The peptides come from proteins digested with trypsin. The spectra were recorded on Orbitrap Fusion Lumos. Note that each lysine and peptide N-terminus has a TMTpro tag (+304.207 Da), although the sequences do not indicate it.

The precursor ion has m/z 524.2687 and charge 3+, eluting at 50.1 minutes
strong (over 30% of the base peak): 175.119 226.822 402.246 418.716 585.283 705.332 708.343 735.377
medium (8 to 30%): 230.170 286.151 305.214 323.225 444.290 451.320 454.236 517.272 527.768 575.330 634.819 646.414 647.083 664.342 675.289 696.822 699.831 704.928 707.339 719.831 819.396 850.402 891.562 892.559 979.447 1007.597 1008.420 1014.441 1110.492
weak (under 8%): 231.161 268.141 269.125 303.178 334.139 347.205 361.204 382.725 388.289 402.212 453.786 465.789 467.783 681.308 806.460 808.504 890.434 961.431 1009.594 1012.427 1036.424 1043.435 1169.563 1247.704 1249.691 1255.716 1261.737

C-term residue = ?
Arginine, symbol R.

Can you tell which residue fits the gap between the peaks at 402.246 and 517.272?
The separation is 115.026, consistent with aspartate (D) at residue mass 115.027.

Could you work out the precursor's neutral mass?
Neutral mass = 3 × (m/z − 1.00728) = 1569.784 Da.

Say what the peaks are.
y1+ +R = 175.119 | y2+ +Q = 303.178 | y3+ +V = 402.246 | y4+ +D = 517.272 | y5+ +F = 664.342 | y6+ +A = 735.377 | y7+ +D = 850.402 | y8+ +E = 979.447 | y9+ +M = 1110.492 | b1++ +R = 231.161 | b3++ +ME = 361.204 | b4++ +D = 418.716 | b5++ +A = 454.236 | b6++ +F = 527.768 | b7+ +D = 1169.563 | b7++ = 585.283 | b8++ +V = 634.819 | y2-NH3+ = 286.151 | y8-H2O+ = 961.431 | b2-NH3+ = 575.330 | b4-NH3+ = 819.396 | b5-NH3+ = 890.434 | internal DAF = 334.139 | whole tag = 305.214

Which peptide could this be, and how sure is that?
RMEDAFDVQR (confidence 0.99)

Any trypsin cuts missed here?
1, located after R1.